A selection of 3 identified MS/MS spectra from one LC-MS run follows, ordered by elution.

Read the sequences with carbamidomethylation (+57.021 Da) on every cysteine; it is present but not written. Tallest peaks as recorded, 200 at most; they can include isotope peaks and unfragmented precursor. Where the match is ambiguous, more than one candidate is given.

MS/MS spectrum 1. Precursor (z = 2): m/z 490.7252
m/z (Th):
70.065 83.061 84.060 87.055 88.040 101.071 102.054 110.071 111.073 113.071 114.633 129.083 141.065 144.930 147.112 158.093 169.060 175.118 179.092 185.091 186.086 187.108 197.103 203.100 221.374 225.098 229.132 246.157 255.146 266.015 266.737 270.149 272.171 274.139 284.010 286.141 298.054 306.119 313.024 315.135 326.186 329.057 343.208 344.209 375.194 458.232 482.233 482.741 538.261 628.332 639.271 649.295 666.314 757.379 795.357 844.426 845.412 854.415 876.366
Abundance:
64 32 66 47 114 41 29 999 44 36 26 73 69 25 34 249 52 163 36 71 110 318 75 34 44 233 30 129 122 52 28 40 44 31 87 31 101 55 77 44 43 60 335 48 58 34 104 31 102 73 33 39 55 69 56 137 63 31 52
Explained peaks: 175.118 is y(1)+; 246.157 is y(2)+; 375.194 is y(3)+; 538.261 is y(4)+; 666.314 is y(5)+; 795.357 is y(6)+; 186.086 is b(2)+; 315.135 is b(3)+; 229.132 is y(2)-NH3+; 649.295 is y(5)-NH3+; 169.060 is b(2)-NH3+; 87.055 is a(1)+; 158.093 is a(2)+; 101.071 is imm. Q; 102.054 is imm. E
Proposed peptides:
1. NAEQYEAR, very strong, 99%
Calculated mass: 979.4359 Da; Precursor mass error: -0.1 ppm; Bonds covered: 6 of 7; Source protein: Probable tRNA sulfurtransferase (thiI, Q04L36); Residues: 361-368; Protein's organism: Streptococcus pneumoniae
Probably co-isolated: HSEAVDAPR/2 at m/z 491.24, with 225.098 is b(2)+; 272.171 is y(2)+; 343.208 is y(3)+; 458.232 is y(4)+; 639.271 is b(6)+; 757.379 is y(7)+

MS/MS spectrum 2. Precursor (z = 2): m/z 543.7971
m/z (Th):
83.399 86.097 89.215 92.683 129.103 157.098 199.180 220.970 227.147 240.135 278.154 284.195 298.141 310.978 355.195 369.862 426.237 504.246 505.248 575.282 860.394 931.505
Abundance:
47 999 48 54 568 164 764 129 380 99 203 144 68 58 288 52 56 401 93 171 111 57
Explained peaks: 278.154 is y(2)+; 504.246 is y(4)+; 575.282 is y(5)+; 284.195 is b(3)+; 199.180 is a(2)+; 129.103 is internal-GV-CO; 157.098 is internal-GV; 298.141 is internal-EAP; 355.195 is internal-PEK; 426.237 is internal-APEK; 86.097 is imm. L/I; 505.248 is y(4)+ M+1
Proposed peptides:
1. LLGVEAPEKM, strong, 90%
Calculated mass: 1085.5791 Da; Precursor mass error: +0.5 ppm; Bonds covered: 4 of 9; Source protein: Arginine--tRNA ligase (argS, Q04I94); Residues: 554-563; Protein's organism: Streptococcus pneumoniae

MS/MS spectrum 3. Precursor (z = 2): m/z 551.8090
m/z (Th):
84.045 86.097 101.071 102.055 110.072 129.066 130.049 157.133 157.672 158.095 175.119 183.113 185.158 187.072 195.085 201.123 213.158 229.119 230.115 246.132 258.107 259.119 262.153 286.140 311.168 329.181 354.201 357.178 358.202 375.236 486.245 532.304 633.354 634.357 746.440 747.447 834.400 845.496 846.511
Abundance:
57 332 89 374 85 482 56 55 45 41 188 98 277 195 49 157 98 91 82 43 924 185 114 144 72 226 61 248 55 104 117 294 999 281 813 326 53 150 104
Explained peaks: 175.119 is y(1)+; 746.440 is y(5)+; 845.496 is y(6)+; 258.107 is b(2)+; 357.178 is b(3)+; 158.095 is y(1)-NH3+; 101.071 is a(1)+; 230.115 is a(2)+; 329.181 is a(3)+; 84.045 is imm. E-H2O; 102.055 is imm. E; 747.447 is y(5)+ M+1
Proposed peptides:
1. QEVRKTWR, strong, 90%
Calculated mass: 1101.6043 Da; Precursor mass error: -0.8 ppm; Bonds covered: 3 of 7; Source protein: Undecaprenyl-diphosphatase (uppP, Q04M23); Residues: 80-87; Protein's organism: Streptococcus pneumoniae

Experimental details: The study's record names Streptococcus pneumoniae TIGR4 and Streptococcus pneumoniae D39. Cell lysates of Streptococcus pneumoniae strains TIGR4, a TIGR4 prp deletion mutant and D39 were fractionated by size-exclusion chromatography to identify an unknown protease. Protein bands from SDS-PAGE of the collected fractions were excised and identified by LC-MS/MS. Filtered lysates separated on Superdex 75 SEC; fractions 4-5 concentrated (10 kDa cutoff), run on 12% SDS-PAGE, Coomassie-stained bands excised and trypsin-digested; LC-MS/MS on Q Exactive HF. The sample: strain: D39; genotype: wild type; material: cell lysate; extract: size-exclusion fractions 4-5, >10 kDa, SDS-PAGE band. Protease for the digest: trypsin. Acquired on Q Exactive HF.